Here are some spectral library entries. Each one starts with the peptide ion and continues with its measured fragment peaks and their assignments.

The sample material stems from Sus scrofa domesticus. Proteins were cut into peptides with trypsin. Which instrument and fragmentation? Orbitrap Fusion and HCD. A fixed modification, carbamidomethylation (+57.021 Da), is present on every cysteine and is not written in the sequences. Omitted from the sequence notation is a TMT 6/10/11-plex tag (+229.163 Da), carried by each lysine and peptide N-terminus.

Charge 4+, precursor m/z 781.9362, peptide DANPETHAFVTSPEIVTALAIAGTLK
102.05 : 15 imm E
120.08 : 54 imm F
136.08 : 43
149.56 : 21
149.57 : 14
168.10 : 14
175.12 : 27
227.10 : 14 PE internal
230.17 : 52 intact tag
248.18 : 36
253.12 : 25
274.19 : 14
376.28 : 100 y1
382.16 : 33
387.27 : 12
473.33 : 14
489.36 : 19 y2
523.34 : 16
533.26 : 23 b8++
562.34 : 11
590.41 : 11 y3
606.80 : 14 b9++
647.43 : 50 y4
656.33 : 16 b10++
656.83 : 22 b10++ isotope
674.35 : 12
685.44 : 12
706.85 : 11 b11++
718.47 : 28 y5
732.36 : 21
741.36 : 21 b12-H2O++
750.37 : 22 b12++
813.49 : 20
831.55 : 12 y6
863.42 : 92 b14++
916.48 : 19
919.96 : 37 b15++
960.56 : 13
1012.48 : 13
1017.58 : 40
Estimated confidence: very strong